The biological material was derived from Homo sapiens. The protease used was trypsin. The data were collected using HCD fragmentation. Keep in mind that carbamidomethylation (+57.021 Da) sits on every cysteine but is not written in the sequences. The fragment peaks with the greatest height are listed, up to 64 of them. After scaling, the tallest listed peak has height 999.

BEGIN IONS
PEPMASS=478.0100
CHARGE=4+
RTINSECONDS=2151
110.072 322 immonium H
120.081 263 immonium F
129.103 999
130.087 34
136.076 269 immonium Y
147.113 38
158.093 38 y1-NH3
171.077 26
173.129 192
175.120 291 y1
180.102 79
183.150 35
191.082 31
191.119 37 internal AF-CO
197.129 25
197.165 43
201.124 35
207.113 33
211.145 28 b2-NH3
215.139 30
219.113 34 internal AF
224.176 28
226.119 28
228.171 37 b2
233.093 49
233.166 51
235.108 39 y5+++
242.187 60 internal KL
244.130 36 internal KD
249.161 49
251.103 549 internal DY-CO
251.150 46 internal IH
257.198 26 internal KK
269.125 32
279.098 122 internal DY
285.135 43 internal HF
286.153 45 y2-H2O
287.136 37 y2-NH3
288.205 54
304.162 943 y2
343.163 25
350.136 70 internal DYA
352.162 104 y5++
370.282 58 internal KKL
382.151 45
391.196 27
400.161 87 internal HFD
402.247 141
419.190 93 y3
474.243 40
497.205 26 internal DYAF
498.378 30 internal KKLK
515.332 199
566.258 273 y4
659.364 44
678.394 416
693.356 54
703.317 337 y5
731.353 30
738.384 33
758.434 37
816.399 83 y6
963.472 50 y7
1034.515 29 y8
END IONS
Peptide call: VKKLKDYAFIHFDER [probable, 90%]
Modifications: none | Calculated monoisotopic mass: 1908.0258 Da | Precursor error: -7.8 ppm | Bonds covered: 9 of 14